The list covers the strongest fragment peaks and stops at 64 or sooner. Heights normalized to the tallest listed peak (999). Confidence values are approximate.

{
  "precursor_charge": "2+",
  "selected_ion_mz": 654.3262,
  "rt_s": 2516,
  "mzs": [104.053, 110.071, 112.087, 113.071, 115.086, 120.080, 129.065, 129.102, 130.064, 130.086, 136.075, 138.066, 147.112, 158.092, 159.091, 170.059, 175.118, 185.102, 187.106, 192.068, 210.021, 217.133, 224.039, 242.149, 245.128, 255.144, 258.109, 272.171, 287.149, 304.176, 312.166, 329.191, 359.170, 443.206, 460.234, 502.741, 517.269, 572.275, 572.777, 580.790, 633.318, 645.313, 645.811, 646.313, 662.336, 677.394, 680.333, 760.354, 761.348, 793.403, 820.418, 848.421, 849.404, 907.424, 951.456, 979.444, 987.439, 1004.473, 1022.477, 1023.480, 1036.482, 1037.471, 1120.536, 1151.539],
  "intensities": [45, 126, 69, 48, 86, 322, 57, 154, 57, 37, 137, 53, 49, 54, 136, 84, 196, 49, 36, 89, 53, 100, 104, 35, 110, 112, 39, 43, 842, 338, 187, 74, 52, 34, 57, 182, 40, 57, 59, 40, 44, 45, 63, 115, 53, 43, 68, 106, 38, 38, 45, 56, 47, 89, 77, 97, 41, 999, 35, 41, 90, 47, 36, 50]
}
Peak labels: y1 +R = 175.118 | y2 +P = 272.171 | y3 +G = 329.191 | y4 +M = 460.234 | y5 +W = 646.313 | y6 +N = 760.354 | y7 +F = 907.424 | y8 +P = 1004.473 | y8^2 = 502.741 | y9^2 +R = 580.790 | b2 +FR = 304.176 | b5 +PFN = 662.336 | b6 +W = 848.421 | b7 +M = 979.444 | b8 +G = 1036.482 | y1-NH3 = 158.092 | y2-NH3 = 255.144 | y3-NH3 = 312.166 | y4-NH3 = 443.206 | y8-NH3 = 987.439 | y9-NH3^2 = 572.275 | b2-NH3 = 287.149 | a6 = 820.418 | a7 = 951.456 | precursor-H2O^2 = 645.313 | precursor-NH3^2 = 645.811 | internal PF-CO = 217.133 | internal PF = 245.128 | internal PFN = 359.170 | imm M = 104.053 | imm R-NH3 = 112.087 | imm F = 120.080 | imm W = 159.091 | y9-NH3^2 isotope = 572.777
Likeliest peptide: FRPFNWMGPR
Chance of being right: 0.99
Alternative assignments: none
PTMs: none; Monoisotopic mass: 1306.6393 Da; Bonds covered: 9 of 9; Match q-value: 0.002

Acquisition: Digestion protease: trypsin. MS/MS acquired on Q Exactive HF.